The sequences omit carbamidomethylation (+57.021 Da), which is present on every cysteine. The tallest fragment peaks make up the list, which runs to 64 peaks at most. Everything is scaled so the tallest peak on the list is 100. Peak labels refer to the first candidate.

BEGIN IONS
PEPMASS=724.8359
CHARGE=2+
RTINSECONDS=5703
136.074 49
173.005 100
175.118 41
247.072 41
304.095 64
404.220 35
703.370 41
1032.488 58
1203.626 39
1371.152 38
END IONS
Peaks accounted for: 175.118 = y1 | 404.220 = y3 | 703.370 = y6 | 1032.488 = y9 | 247.072 = b2 | 304.095 = b3
Sequence: DMGLEEAGIETQR (99%)
Mods: none | Chemical formula: C58H97N17O24S | Monoisotopic mass: 1447.6613 Da | Precursor mass error: -2.8 ppm | Bond coverage: 6 of 12 | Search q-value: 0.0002 | Protein match: Dihydrolipoyl dehydrogenase (DLDH2, B8LC90) | Position in protein: 301-313

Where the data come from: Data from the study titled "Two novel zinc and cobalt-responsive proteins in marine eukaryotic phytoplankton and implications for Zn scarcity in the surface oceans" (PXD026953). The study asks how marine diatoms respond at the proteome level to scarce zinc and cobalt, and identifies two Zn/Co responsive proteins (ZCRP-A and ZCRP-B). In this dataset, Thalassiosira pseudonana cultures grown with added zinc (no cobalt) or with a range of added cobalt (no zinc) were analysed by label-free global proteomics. Experimental condition: organism: Thalassiosira pseudonana; strain: CCMP1335; material: whole cells; treatment: zinc added (no cobalt); time: log phase; medium: EDTA-buffered trace metal seawater medium. Digestion: trypsin. MS used: Q Exactive.